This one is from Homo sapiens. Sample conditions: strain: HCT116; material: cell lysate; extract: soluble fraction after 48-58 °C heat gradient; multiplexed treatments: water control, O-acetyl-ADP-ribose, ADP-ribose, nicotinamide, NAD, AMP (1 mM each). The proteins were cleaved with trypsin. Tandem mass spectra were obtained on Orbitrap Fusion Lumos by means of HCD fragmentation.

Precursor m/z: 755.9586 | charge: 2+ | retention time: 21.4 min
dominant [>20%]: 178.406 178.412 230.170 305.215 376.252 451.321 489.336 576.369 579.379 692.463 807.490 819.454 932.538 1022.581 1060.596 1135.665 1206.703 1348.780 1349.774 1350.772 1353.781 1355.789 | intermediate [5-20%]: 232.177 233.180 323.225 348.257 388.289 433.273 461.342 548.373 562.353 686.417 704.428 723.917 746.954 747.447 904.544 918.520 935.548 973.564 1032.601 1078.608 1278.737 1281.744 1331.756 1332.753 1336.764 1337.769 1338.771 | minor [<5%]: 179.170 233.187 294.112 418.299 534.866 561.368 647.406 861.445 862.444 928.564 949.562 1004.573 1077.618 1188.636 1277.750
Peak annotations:
m/z 451.321: y1
m/z 579.379: y2
m/z 692.463: y3
m/z 807.490: y4
m/z 935.548: y5
m/z 1022.581: y6
m/z 1135.665: y7
m/z 376.252: b1
m/z 489.336: b2
m/z 576.369: b3
m/z 704.428: b4
m/z 819.454: b5
m/z 932.538: b6
m/z 1060.596: b7
m/z 561.368: y2-H2O
m/z 562.353: y2-NH3
m/z 918.520: y5-NH3
m/z 1004.573: y6-H2O
m/z 686.417: b4-H2O
m/z 348.257: a1
m/z 461.342: a2
m/z 548.373: a3
m/z 904.544: a6
m/z 1032.601: a7
m/z 746.954: precursor-H2O++
m/z 747.447: precursor-NH3++
m/z 305.215: cleaved tag
Top candidate: (tmtpro)-ALSQDIQK(tmtpro) (very strong, 99%)
Modified residues: a TMTpro tag on the N-terminus and a TMTpro tag on K8
Formula: C54[13C]14H117N13[15N]4O20
Precursor mass error: +1.0 ppm
Explained intensity: 49%
Cleavages seen: 7 of 7
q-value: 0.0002
Observed mass: 1509.903 Da